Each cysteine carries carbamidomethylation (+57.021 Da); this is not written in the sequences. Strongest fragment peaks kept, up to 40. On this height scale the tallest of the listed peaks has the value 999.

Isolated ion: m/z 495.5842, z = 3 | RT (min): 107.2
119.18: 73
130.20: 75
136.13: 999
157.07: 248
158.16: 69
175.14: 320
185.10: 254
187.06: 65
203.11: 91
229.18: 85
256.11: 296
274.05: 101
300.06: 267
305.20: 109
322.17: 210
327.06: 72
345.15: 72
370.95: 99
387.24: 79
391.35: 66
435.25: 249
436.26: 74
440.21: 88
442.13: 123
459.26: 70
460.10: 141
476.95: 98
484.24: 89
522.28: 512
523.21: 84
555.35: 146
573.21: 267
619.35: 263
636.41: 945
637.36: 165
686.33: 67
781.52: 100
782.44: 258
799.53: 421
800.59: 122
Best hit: DSAIDALYNSLFR
Certainty: 99%
Modified residues: none
Calculated mass: 1483.7307 Da
Error: +0.0 ppm
Intensity explained: 73%
Cleavages seen: 10 of 12
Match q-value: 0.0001
Neutral mass: 1483.731 Da
Explained peaks:
175.14	y1+
322.17	y2+
435.25	y3+
522.28	y4+
636.41	y5+
799.53	y6+
203.11	b2+
274.05	b3+
387.24	b4+
573.21	b6+
686.33	b7+
157.07	y1-H2O+
305.20	y2-NH3+
619.35	y5-NH3+
391.35	y6-H2O++
256.11	b3-H2O+
484.24	b5-H2O+
136.13	imm(Y)
436.26	y3+ isotope
523.21	y4+ isotope
637.36	y5+ isotope
800.59	y6+ isotope

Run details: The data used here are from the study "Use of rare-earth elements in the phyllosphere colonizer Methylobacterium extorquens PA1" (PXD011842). Species sampled: Methylorubrum extorquens PA1. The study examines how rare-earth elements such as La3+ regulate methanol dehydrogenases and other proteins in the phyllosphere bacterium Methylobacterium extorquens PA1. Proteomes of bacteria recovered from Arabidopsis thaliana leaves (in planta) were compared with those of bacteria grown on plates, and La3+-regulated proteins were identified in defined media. Recorded for this sample: strain: PA1; material: bacterial cells; setting: in planta (Arabidopsis thaliana phyllosphere). The peptides come from proteins digested with trypsin. Data were collected with HCD fragmentation on Orbitrap Fusion. Low-resolution MS/MS; allow 0.5 m/z on fragment masses.